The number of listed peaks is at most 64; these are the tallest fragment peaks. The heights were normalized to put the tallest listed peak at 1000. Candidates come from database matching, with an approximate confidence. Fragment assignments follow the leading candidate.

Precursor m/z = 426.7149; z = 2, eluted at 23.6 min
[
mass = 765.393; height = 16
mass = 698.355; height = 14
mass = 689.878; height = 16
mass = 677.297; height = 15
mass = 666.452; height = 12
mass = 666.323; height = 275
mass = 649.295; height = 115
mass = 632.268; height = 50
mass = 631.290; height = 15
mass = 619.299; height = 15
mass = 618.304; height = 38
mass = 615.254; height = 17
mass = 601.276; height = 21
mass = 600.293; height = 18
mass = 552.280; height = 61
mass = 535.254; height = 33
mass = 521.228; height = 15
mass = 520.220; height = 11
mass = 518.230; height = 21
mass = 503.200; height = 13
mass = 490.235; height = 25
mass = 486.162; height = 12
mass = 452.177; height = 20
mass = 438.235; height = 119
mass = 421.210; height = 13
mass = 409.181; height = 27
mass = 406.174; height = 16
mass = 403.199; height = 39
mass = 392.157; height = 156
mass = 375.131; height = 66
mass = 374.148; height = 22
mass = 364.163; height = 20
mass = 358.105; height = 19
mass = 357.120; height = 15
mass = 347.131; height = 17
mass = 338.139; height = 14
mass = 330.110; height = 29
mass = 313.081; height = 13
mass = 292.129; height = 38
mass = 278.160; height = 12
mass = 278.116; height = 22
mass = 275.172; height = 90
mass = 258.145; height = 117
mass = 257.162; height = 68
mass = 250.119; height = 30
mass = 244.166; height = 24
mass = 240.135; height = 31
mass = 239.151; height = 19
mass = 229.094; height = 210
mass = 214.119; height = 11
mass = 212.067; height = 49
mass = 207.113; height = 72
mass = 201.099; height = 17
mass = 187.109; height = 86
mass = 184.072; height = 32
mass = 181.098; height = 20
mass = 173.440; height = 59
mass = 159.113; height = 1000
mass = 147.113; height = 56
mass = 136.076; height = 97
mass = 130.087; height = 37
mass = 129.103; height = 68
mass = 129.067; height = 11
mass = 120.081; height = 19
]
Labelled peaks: 147.113 y1; 275.172 y2; 438.235 y3; 552.280 y4; 666.323 y5; 765.393 y6; 187.109 b2; 129.103 y1-H2O; 130.087 y1-NH3; 257.162 y2-H2O; 258.145 y2-NH3; 421.210 y3-NH3; 535.254 y4-NH3; 649.295 y5-NH3; 159.113 a2; 201.099 int. NN-CO; 214.119 int. VN; 229.094 int. NN; 250.119 int. NY-CO; 278.116 int. NY; 292.129 int. YQ; 392.157 int. NNY; 406.174 int. NYQ; 520.220 int. NNYQ; 136.076 immonium Y
Likeliest peptide: SVNNYQK (confidence 99%)
Share of listed intensity explained: 74%; Cleavages seen: 6 of 6; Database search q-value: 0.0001; Order not fixed by the main ion series: none

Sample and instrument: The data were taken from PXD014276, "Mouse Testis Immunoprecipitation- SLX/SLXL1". Source species: Mus musculus. Sample details: material: testis lysate; treatment: SLX/SLXL1 antibody immunoprecipitation. Digestion was done with trypsin. Acquired with HCD fragmentation.